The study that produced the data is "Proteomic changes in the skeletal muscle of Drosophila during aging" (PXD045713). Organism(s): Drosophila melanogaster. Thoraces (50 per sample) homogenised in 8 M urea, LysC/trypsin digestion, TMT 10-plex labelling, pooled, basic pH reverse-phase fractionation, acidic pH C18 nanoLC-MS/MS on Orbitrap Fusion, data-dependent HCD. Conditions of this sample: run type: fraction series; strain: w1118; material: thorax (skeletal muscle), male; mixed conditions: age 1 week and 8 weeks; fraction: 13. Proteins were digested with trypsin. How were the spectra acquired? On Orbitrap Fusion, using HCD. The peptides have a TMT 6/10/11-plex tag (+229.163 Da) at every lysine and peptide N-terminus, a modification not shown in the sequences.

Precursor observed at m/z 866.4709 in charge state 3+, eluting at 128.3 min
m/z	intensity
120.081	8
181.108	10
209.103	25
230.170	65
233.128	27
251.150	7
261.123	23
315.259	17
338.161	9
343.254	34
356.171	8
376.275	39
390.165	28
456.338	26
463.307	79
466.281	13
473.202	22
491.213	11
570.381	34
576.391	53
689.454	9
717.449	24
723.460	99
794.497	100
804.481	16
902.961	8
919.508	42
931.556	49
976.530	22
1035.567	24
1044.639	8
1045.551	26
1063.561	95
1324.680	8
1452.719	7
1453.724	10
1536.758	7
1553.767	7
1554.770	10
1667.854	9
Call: LINFSDGSPYETLHAFISK
Match confidence: very strong, 99%
Molecular formula: C115[13C]8H187N25[15N]2O34
Monoisotopic mass: 2596.3943 Da
Error: -1.3 ppm
Share of listed intensity explained: 94%
Cleavages seen: 16 of 18
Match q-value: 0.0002
Taxon: Drosophila melanogaster
Observed mass: 2596.391 Da
Order taken from the database: P9-E11
Annotated peaks:
- y_5+, 794.497
- y_4+, 723.460
- b_8+, 1063.561
- y_2+, 463.307
- whole tag, 230.170
- y_3+, 576.391
- y_6+, 931.556
- b_6+, 919.508
- y_1+, 376.275
- b_1+, 343.254
- b_3+, 570.381
- int. PYE, 390.165
- int. PY-CO, 233.128
- b_2+, 456.338
- b_8-H2O+, 1045.551
- int. HA, 209.103
- b_4+, 717.449
- a_8+, 1035.567
- int. PY, 261.123
- b_7+, 976.530
- a_1+, 315.259
- b_5+, 804.481
- y_6++, 466.281
- int. PYET, 491.213
- b_12+ M+1, 1554.770
- int. HA-CO, 181.108
- b_11+ M+1, 1453.724
- a_4+, 689.454
- int. HAF, 356.171
- imm F, 120.081
- y_7+, 1044.639
- b_11+, 1452.719
- b_12+, 1553.767
- int. LH, 251.150